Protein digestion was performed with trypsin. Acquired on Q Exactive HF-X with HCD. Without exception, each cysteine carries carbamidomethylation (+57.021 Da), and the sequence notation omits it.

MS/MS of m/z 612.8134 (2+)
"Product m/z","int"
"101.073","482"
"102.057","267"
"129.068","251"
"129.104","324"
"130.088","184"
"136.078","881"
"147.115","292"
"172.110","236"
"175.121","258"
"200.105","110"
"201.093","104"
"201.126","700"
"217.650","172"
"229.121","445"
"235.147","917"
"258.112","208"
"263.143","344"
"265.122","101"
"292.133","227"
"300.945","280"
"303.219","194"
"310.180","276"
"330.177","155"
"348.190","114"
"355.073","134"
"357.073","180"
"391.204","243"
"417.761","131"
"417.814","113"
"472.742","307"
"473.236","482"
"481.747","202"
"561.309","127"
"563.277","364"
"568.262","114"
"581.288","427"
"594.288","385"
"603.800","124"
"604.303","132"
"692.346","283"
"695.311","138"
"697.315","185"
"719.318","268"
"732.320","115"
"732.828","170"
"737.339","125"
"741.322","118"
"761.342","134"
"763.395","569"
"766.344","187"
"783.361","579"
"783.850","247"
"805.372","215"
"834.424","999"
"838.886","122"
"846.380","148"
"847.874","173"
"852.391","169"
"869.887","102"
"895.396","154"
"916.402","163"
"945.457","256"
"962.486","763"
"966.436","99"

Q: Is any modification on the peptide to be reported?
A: No modifications to list.

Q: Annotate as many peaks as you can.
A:
175.121,y1 +R
303.219,y2 +K
561.309,y4 +EE
692.346,y5 +M
763.395,y6 +A
834.424,y7 +A
962.486,y8 +Q
481.747,y8^2
563.277,y9^2 +Y
263.143,b2 +VY
391.204,b3 +Q
945.457,y8-17
472.742,y8-18^2
473.236,y8-17^2
235.147,a2
604.303,precursor-17^2
101.073,Imm-Q
102.057,Imm-E
136.078,Imm-Y

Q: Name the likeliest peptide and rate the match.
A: VYQAAMEEKR
Confidence: 0.99
Competing matches: -

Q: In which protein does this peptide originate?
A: Protein DltD (dltD, A0AAW9K235, Carnobacterium maltaromaticum), residues 56 to 65.